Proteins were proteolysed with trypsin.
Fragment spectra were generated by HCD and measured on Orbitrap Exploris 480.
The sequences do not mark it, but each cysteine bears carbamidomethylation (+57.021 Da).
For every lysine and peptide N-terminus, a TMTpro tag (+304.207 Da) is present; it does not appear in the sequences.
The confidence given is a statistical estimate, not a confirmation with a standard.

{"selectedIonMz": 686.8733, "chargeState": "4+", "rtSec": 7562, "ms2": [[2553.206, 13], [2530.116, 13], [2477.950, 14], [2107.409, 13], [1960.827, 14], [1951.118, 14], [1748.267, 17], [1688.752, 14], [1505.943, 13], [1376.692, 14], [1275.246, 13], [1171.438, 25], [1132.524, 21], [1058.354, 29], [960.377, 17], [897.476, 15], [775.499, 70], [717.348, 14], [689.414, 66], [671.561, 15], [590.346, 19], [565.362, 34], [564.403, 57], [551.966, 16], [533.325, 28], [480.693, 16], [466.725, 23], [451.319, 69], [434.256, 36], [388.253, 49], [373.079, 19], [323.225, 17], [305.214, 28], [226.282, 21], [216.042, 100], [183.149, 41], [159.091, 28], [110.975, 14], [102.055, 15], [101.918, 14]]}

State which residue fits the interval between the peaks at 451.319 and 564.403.
The gap equals 113.084 and corresponds to leucine or isoleucine (L/I), which has a residue mass of 113.084.

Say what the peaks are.
102.06: imm. E
159.09: imm. W
216.04: imm. Y(ph)
305.21: cleaved tag
434.26: b1
451.32: y1
533.33: b2
564.40: y2
590.35: b3
689.41: b4
1132.52: b7

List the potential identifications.
EVGVY[Phospho]EALKDDSWLK
Estimated confidence: 99%

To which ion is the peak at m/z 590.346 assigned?
The signal at m/z 590.346 corresponds to b3, namely the first 3 residues (EVG), charge 1+.

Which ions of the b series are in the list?
b1, b2, b3, b4 and b7.

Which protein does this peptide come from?
Malate dehydrogenase, cytoplasmic (MDH1, P40925), residues 206 to 220.